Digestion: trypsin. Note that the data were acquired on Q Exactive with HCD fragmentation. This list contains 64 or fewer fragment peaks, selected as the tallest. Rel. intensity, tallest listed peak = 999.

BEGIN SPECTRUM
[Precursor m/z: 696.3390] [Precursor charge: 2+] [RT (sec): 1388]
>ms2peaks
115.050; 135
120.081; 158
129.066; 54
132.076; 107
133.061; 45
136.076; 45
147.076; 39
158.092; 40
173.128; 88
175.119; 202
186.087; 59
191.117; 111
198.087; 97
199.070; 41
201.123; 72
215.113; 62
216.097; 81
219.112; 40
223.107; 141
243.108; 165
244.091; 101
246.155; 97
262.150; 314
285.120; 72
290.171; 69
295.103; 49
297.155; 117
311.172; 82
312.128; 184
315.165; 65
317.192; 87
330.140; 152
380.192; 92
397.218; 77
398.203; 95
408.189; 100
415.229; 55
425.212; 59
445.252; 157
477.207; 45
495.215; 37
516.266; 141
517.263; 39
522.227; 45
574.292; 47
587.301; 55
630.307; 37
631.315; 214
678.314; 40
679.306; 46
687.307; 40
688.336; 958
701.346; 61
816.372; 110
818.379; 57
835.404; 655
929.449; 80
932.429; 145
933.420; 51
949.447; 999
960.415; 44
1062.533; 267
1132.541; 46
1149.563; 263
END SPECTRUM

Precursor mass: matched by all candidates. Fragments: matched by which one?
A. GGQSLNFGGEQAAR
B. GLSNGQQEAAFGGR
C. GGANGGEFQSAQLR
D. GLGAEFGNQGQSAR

(A)
Ion matches (b and y): 15 for A, 2 for B, 3 for C and 2 for D.

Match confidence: 99%
Annotated peaks: b2 (115.050); immonium F (120.081); y1-NH3 (158.092); int(SL-CO) (173.128); y1 (175.119); int(GQ) (186.087); int(QS-H2O) (198.087); int(SL) (201.123); a3 (215.113); int(QS) (216.097); b3 (243.108); int(GGE) (244.091); y2 (246.155); int(SLN-H2O) (297.155); b4-H2O (312.128); int(SLN) (315.165); y3 (317.192); b4 (330.140); b5-H2O (425.212); y4 (445.252); y5 (574.292); y12-H2O++ (630.307); y6 (631.315); b7-NH3 (687.307); y7 (688.336); b9 (818.379); y8 (835.404); y9-NH3 (932.429); y9 (949.447); y10 (1062.533); y11-NH3 (1132.541); y11 (1149.563)